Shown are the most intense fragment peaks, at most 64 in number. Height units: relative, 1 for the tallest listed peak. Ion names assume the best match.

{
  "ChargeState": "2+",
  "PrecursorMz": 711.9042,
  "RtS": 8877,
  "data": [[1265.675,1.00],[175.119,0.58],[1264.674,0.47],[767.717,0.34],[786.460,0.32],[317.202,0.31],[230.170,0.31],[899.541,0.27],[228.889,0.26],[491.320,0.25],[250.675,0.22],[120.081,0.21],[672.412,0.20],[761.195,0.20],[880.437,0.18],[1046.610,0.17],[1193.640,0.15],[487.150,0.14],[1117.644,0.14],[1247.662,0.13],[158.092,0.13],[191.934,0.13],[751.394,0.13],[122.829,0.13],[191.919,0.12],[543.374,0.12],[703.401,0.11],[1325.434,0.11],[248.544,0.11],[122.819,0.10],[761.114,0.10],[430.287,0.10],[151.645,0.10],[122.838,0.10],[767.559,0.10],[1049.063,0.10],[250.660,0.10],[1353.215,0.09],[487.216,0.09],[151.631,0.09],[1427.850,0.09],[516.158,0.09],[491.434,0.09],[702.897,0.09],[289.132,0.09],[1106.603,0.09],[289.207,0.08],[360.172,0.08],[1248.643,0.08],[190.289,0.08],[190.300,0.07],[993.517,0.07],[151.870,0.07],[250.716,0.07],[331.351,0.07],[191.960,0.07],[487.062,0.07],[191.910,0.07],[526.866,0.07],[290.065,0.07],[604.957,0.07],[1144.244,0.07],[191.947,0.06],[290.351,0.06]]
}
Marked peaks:
175.119	y1 +R
751.394	y6
880.437	y7 +E
993.517	y8 +L
1106.603	y9 +L
317.202	b1 +[+229.1629]-S
430.287	b2 +L
543.374	b3 +L
672.412	b4 +E
786.460	b5 +N
899.541	b6 +L
1046.610	b7 +F
1117.644	b8 +A
158.092	y1-NH3
289.132	y2-NH3
360.172	y3-NH3
289.207	a1
702.897	parent-H2O(2+)
120.081	F immonium
230.170	whole tag
703.401	parent-H2O(2+) 13C
Rank 1: [+229.1629]-SLLENLFAMR, 0.99
Calculated monoisotopic mass: 1421.7904 Da
Share of listed intensity explained: 39%

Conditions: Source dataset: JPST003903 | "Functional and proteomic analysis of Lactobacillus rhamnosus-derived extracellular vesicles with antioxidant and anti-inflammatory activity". Sample: Lacticaseibacillus rhamnosus. The sample: strain: BS-Pro-8 (KCTC 15876BP); material: bacterial vesicles (extracellular vesicles and cell-derived vesicles, pooled); method: TMT 6-plex, nano-LC C18, Orbitrap Exploris 480; tmt channels: extracellular vesicles and cell-derived vesicles. Peptides were generated by digestion with trypsin. The fragments were produced by HCD.